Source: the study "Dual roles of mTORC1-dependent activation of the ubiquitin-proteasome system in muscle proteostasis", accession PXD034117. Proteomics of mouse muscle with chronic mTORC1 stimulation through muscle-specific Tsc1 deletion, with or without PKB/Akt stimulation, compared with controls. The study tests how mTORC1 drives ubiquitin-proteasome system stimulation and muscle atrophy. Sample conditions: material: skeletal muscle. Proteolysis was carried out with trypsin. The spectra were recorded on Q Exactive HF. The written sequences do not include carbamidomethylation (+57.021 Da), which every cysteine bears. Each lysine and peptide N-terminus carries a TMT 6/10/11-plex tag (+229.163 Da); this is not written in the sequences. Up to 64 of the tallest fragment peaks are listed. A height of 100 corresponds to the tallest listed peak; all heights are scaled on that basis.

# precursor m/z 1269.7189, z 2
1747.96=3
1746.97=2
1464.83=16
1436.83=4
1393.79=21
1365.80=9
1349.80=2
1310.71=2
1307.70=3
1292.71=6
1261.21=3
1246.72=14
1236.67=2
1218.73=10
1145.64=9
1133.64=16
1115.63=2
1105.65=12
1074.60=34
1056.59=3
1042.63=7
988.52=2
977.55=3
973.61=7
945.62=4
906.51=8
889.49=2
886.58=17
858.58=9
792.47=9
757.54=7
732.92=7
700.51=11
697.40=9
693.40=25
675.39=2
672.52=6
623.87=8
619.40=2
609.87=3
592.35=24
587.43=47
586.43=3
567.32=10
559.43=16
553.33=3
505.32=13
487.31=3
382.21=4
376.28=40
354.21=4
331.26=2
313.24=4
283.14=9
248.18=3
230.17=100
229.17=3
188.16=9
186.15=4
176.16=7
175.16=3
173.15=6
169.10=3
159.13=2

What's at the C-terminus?
Lysine, written K.

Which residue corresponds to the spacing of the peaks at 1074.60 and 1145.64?
With a residue mass of 71.04, alanine (A) matches the gap of 71.04.

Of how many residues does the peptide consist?
A total of 17 residues.

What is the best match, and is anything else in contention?
* KLGESCIFAPANVTSEK	0.99

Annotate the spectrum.
230.17 -> whole tag, 587.43 -> b1, 376.28 -> y1, 1074.60 -> y8, 693.40 -> y4, 592.35 -> y3, 1393.79 -> b8, 886.58 -> b4, 559.43 -> a1, 1133.64 -> b6, 1464.83 -> b9, 1246.72 -> b7, 505.32 -> y2, 1105.65 -> a6, 700.51 -> b2, 1218.73 -> a7, 1145.64 -> y9, 283.14 -> int PAN, 858.58 -> a4, 1365.80 -> a8, 697.40 -> b8^2+, 792.47 -> y5, 906.51 -> y6, 732.92 -> b9^2+, 757.54 -> b3, 973.61 -> b5, 672.52 -> a2, 1292.71 -> y10, 1436.83 -> a9, 945.62 -> a5, 382.21 -> int PANV, 977.55 -> y7, 169.10 -> int AP, 1261.21 -> precursor-NH3^2+, 1747.96 -> b12 M+1, 1056.59 -> y8-H2O, 487.31 -> y2-H2O, 1115.63 -> b6-H2O, 1746.97 -> b12, 889.49 -> y6-NH3, 675.39 -> y4-H2O

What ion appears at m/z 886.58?
m/z 886.58: b4, the first 4 residues (KLGE), charge 1+.

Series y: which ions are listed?
y1, y2, y3, y4, y5, y6, y7, y8, y9 and y10.

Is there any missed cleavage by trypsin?
1 missed: after K1.

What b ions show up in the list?
b1, b2, b3, b4, b5, b6, b7, b8, b9 and b12.